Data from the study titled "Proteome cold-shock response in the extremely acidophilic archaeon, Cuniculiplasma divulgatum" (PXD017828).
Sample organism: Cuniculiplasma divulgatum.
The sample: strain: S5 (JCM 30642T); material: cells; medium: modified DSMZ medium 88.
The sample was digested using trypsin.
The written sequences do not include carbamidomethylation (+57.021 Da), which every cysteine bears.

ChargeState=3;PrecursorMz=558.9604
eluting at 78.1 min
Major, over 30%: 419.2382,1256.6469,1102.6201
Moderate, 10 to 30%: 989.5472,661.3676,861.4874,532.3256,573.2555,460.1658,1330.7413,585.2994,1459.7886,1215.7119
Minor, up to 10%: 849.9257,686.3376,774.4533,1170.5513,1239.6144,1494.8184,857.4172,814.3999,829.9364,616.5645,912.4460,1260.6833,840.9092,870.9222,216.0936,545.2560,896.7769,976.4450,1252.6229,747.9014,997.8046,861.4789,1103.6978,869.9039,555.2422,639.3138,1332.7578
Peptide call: NTEDLLQSLEIPFR
Conf.: 99%
Molecular formula: C74H119N19O25
Calculated mass: 1673.8625 Da
Error: -1.8 ppm
Source protein: Serine--tRNA ligase (serS, A0A1N5SXE7)
Species: Cuniculiplasma divulgatum
Precursor neutral mass: 1673.859 Da
Stretches of unproven order: N1-T2, P12-R14
Fragment annotation: b2+ = 216.09, y3+ = 419.24, b4+ = 460.17, y4+ = 532.33, a5+ = 545.26, b5-H2O+ = 555.24, b5+ = 573.26, y5+ = 661.37, b6+ = 686.34, y6+ = 774.45, b7+ = 814.40, y7+ = 861.48, y8+ = 989.55, y9+ = 1102.62, y10+ = 1215.71, b11-NH3+ = 1239.61, b11+ = 1256.65, y11+ = 1330.74, y12+ = 1459.79